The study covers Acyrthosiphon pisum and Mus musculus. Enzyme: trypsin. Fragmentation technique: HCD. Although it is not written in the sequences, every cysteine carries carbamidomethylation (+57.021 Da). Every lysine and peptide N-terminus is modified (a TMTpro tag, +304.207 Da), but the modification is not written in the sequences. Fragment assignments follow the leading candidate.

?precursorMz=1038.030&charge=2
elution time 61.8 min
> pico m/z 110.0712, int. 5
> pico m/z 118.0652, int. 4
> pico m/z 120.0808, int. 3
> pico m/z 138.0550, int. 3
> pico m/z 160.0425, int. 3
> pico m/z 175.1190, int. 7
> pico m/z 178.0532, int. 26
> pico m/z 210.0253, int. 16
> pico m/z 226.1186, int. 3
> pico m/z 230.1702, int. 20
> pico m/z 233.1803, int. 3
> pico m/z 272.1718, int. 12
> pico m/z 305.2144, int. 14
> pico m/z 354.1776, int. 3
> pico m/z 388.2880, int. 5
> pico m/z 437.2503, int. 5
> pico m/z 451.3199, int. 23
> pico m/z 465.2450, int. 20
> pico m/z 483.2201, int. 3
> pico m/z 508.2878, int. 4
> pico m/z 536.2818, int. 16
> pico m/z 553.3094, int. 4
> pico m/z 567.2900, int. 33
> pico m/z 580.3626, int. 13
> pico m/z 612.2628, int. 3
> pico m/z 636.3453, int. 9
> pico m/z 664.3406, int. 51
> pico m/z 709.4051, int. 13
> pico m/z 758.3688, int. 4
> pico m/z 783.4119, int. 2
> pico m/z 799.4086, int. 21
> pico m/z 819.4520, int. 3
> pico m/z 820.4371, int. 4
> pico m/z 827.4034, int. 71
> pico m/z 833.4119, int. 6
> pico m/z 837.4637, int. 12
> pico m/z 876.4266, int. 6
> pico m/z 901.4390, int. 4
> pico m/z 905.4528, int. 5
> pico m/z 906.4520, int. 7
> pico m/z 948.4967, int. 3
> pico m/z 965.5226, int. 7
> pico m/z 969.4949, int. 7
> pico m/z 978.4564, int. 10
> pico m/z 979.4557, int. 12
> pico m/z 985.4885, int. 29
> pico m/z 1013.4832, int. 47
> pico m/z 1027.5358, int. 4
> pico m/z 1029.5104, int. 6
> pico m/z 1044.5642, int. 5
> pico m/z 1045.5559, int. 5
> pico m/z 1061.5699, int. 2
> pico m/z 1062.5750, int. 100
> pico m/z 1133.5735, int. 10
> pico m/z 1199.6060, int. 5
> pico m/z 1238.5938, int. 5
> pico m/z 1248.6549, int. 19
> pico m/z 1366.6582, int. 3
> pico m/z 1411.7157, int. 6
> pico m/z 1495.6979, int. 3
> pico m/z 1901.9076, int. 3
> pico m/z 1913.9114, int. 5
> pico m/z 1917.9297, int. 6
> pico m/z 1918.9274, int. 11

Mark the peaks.
y1 at 451.3199, y2 at 580.3626, y3 at 709.4051, y4 at 837.4637, y5 at 965.5226, y6 at 1062.5750, y7 at 1248.6549, y8 at 1411.7157, b1 at 465.2450, b2 at 536.2818, b3 at 664.3406, b4 at 827.4034, b5 at 1013.4832, b7 at 1238.5938, b8 at 1366.6582, b9 at 1495.6979, y4-H2O at 819.4520, y4-NH3 at 820.4371, y5-NH3 at 948.4967, y6-H2O at 1044.5642, y6-NH3 at 1045.5559, a1 at 437.2503, a2 at 508.2878, a3 at 636.3453, a4 at 799.4086, a5 at 985.4885, precursor-NH3²⁺ at 1029.5104, int. PQ at 226.1186, int. PQQ at 354.1776, int. PQQE at 483.2201, int. PQQEE at 612.2628, cleaved tag at 305.2144

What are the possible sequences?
{"CAQYWPQQEEK": 0.99}

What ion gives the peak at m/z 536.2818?
At m/z 536.2818 the ion is b2, which denotes the first 2 residues (CA), charge 1+.

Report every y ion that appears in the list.
y1, y2, y3, y4, y5, y6, y7 and y8.